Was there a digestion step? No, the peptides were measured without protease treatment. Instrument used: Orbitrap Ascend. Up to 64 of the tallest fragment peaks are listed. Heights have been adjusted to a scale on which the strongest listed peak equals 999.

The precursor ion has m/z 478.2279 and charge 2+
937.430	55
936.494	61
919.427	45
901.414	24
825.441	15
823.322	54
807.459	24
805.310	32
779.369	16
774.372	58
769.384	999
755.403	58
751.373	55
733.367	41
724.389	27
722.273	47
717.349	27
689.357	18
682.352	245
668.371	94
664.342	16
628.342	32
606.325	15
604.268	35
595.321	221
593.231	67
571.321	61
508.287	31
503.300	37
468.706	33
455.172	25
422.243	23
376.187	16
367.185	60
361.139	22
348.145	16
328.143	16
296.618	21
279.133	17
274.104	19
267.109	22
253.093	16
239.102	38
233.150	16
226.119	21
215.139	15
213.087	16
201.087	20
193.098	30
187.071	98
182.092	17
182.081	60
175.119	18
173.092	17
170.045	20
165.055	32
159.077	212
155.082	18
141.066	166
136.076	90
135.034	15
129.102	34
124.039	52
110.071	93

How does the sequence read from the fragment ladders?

With m/z 478.2279 and charge 2+, the precursor has a neutral mass of 954.441 Da.

Starting from water plus a proton (19.018), the y series reads from the C-terminus:
y1 182.081: +163.063 = Y
y2 239.102: +57.021 = G
y4 508.287: +269.185 = perhaps L/I + R (order unknown)
y5 595.321: +87.034 = S
y6 682.352: +87.031 = S
y7 769.384: +87.032 = S
From the final y ion to the whole peptide (MH+): 186.06 = perhaps W, or A + D, or E + G (order unknown)

Reading the b ions from the N-terminus, with a proton (1.007) as the start:
b ion 187.071: +186.064 = perhaps W, or A + D, or E + G (order unknown)
b ion 274.104: +87.033 = S
b ion 361.139: +87.035 = S
b ion 604.268: +243.129 = perhaps D + K, or R + S (order unknown)
b ion 717.349: +113.081 = L/I
b ion 774.372: +57.023 = G
Beyond the last b ion, up to the whole peptide (MH+, less water): 163.07 = Y

Across the two ladders, b 604.268 to the complement of y 508.287: 156.10 = R

Putting the steps together: [186.064 Da]SSSRLGY. This is not a full sequence. L is written for L/I.

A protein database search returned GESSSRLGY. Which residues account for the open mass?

Gap 186.064 -> GE (186.064)
The peptide's calculated mass is 954.441 Da.

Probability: 0.99
Explained peaks: 182.081 = y1, 239.102 = y2, 508.287 = y4, 595.321 = y5, 682.352 = y6, 769.384 = y7, 187.071 = b2, 274.104 = b3, 361.139 = b4, 604.268 = b6, 717.349 = b7, 774.372 = b8, 664.342 = y6-H2O, 751.373 = y7-H2O, 376.187 = y7-H2O++, 159.077 = a2, 689.357 = a7, 136.076 = immonium Y